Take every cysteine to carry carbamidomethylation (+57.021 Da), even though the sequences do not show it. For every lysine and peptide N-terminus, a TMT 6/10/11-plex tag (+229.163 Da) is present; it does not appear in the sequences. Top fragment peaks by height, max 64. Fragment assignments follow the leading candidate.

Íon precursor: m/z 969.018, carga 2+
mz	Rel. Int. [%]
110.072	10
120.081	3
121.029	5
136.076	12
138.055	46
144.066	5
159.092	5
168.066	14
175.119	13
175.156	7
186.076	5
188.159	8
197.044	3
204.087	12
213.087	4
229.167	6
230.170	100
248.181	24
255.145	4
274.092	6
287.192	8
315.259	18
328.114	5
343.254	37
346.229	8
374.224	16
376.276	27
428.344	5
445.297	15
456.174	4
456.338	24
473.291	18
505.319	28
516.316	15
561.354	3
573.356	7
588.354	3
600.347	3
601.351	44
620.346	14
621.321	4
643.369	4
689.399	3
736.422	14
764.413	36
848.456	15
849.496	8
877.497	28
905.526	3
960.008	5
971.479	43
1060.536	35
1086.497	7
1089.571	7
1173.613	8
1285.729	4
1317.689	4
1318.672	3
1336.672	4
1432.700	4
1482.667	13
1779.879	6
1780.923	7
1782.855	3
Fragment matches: 376.28 y1 +K, 505.32 y2 +E, 620.35 y3 +D, 848.46 y5 +LD, 1060.54 y7 +PD, 1173.61 y8 +L, 1336.67 y9 +Y, 287.19 b1 +G, 374.22 b2 +S, 473.29 b3 +V, 601.35 b4 +Q, 764.41 b5 +Y, 877.50 b6 +L, 1089.57 b8 +PD, 1317.69 b10 +LD, 1318.67 y9-H2O, 346.23 a2, 445.30 a3, 573.36 a4, 736.42 a5, 960.01 parent-H2O^2, 136.08 imm. Y, 230.17 cleaved tag
Call: GSVQYLPDLDDEK
Confidence: 0.99
Runners-up: none
Modified residues: only the fixed ones
Elemental formula: C80[13C]8H139N17[15N]2O29
Cleavages seen: 10 of 12
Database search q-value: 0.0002
Organism: Canis lupus
Measured neutral mass: 1936.021 Da
Stretches of unproven order: P7-D8, L9-D10

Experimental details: Sample: Canis lupus familiaris. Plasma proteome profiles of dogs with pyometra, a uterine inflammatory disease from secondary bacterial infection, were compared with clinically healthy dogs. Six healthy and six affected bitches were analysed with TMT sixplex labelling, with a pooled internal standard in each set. The sample: material: blood plasma. The peptides come from proteins digested with trypsin. The spectra were recorded on Q Exactive Plus.